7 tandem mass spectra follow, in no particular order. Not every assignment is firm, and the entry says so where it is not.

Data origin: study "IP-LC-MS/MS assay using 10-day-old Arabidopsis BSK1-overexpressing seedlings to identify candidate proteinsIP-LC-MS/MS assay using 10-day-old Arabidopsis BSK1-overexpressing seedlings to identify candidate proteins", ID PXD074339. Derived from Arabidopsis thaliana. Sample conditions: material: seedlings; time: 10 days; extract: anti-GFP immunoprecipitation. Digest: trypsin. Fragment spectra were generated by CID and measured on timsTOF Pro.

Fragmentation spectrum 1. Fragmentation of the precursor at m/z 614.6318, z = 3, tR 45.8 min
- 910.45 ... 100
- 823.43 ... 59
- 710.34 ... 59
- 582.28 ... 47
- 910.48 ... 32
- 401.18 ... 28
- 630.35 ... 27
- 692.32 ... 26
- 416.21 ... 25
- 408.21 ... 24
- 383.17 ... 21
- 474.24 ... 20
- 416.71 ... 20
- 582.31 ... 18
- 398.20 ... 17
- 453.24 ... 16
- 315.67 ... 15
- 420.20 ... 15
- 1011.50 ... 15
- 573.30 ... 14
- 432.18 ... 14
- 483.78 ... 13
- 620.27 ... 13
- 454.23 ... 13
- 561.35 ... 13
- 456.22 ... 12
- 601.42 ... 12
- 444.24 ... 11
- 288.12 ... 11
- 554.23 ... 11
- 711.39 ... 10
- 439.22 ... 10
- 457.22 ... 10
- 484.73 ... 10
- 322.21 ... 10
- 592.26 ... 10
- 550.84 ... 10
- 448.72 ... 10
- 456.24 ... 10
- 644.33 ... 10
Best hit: MAATVVGNSTSIQEMFR (tentative)
Fragment matches:
ion	m/z
b5-H2O	456.22
b5	474.24
b6	573.30
y4	582.28
b7	630.35
y5-H2O	692.32
y5	710.34
y6	823.43
y7	910.45
y8	1011.50

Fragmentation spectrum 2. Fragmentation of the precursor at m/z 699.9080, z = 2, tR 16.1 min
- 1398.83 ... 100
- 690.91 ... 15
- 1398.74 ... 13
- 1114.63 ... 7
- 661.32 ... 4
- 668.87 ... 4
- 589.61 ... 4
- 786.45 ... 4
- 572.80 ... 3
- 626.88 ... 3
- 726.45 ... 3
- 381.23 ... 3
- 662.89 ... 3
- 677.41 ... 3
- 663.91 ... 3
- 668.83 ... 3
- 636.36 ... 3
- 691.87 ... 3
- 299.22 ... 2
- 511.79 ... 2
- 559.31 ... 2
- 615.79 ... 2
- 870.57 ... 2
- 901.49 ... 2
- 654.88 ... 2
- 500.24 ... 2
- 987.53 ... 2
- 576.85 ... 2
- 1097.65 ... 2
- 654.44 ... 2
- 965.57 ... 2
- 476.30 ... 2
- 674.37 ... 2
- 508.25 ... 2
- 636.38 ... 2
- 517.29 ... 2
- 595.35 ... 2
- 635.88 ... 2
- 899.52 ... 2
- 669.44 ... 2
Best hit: K[+57.0215]VNTLIRPDGTK (doubtful); else [+57.0215]-KVNTLIRPDGTK (doubtful)
Fragment matches, taking the likeliest candidate:
ion	m/z
b3-H2O	381.23
y5-NH3	500.24
b5-H2O	595.35
precursor-H2O++	690.91
b6	726.45
y7	786.45
y8	899.52
y10	1114.63

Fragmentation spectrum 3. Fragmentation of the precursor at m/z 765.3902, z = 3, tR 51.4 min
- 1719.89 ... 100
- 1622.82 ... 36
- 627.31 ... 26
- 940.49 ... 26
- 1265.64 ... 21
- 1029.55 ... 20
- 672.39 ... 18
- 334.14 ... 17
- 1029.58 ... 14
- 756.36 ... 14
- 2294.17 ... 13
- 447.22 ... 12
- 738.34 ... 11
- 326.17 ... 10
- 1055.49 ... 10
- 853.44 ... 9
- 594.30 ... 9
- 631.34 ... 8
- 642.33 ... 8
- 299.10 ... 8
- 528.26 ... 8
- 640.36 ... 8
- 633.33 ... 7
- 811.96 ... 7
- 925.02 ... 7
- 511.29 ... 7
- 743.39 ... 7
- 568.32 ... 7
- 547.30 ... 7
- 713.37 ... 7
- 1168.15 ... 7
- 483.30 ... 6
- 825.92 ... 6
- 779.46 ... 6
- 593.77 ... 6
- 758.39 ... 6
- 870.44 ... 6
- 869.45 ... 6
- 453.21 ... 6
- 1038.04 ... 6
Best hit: GFELKPPPYPLDALEPHMSR (fairly confident)
Fragment matches:
ion	m/z
int PLD	326.17
b3	334.14
b4	447.22
y9++	528.26
int PPYPL	568.32
y5	627.31
y11++	633.33
b13++	713.37
y6-H2O	738.34
y6	756.36
b15-NH3++	825.92
y7	869.45
y8	940.49
b9	1029.55
y9	1055.49
y11	1265.64
y14	1622.82
y15	1719.89
precursor	2294.17

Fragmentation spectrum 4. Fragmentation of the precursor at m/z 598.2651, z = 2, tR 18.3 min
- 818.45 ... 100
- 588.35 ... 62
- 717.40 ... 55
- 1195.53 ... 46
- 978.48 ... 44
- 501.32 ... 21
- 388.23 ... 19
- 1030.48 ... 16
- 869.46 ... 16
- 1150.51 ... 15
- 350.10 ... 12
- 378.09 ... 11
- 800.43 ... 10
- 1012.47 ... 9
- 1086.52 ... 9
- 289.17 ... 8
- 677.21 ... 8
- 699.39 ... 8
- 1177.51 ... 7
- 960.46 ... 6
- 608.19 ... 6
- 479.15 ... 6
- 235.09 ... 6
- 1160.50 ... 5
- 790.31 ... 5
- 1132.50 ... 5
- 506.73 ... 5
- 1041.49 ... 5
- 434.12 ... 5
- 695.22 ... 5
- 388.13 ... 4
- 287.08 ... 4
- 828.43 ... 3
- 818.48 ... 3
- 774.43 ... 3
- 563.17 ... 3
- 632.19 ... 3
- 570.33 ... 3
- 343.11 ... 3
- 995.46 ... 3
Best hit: [+57.0215]-C[+57.0215]C[+57.0215]TESLVNR (fairly confident)
Fragment matches:
ion	m/z
y2	289.17
a2	350.10
b2	378.09
y3	388.23
b3	479.15
y4	501.32
y5	588.35
b4	608.19
b5-H2O	677.21
b5	695.22
y6-H2O	699.39
y6	717.40
y7-H2O	800.43
y7	818.45
y8-H2O	960.46
y8	978.48
precursor	1195.53

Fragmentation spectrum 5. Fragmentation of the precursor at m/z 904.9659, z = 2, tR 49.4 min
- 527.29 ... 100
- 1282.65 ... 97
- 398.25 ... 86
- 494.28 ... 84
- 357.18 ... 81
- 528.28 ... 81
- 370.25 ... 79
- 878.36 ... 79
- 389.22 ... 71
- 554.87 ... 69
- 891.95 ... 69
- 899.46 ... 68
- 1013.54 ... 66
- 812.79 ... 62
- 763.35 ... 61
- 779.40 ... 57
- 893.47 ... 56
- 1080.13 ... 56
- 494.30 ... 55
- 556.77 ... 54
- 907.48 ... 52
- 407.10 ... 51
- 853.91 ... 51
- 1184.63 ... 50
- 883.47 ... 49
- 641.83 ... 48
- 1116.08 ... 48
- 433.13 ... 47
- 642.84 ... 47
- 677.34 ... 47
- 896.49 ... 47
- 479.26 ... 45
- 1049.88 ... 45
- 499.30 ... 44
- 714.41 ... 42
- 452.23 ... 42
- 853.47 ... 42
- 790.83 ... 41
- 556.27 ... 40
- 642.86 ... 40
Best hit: no reliable match

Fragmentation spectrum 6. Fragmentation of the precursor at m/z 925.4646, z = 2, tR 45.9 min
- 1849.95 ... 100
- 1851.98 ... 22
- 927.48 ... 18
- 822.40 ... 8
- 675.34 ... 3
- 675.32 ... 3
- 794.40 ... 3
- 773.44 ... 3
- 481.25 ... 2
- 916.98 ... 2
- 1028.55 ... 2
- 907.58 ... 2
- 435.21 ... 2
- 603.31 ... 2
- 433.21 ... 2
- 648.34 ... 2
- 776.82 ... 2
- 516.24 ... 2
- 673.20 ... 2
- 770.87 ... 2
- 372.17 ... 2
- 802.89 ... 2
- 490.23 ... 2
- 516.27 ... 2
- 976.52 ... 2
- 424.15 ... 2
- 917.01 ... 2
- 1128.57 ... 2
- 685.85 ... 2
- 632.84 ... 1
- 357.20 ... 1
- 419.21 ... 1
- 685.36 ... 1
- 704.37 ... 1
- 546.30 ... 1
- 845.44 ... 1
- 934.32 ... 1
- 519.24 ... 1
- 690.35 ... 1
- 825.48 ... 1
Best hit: FVYAH[+57.0215]FPINASIGGDGK (doubtful)
Fragment matches:
ion	m/z
y5	433.21
b4	481.25
y6	546.30
b5	675.32
y13++	685.36
y8	704.37
b6	822.40
y11	1028.55
b9-H2O	1128.57
precursor	1849.95

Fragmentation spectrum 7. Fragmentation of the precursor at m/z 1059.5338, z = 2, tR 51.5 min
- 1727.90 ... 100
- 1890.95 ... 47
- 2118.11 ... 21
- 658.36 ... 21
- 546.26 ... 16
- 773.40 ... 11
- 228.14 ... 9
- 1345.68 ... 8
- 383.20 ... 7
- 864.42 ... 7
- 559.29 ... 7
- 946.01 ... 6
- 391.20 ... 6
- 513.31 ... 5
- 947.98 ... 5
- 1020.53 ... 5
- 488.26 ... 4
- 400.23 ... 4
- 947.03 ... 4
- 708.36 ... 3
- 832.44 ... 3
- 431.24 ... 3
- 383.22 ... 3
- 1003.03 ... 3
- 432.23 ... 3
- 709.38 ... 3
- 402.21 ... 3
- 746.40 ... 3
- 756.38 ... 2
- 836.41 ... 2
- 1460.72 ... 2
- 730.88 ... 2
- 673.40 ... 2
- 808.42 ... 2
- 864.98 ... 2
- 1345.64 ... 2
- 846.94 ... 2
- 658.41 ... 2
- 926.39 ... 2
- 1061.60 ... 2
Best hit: [+57.0215]-GIYPAVDPLDSTSTMLQPR (leaning)
Fragment matches:
ion	m/z
b2	228.14
y3-NH3	383.20
b3	391.20
y3	400.23
b4	488.26
y4	513.31
b5	559.29
b6	658.36
b7	773.40
y7	832.44
y16++	864.42
y9	1020.53
y12	1345.68
y13	1460.72
y16	1727.90
y17	1890.95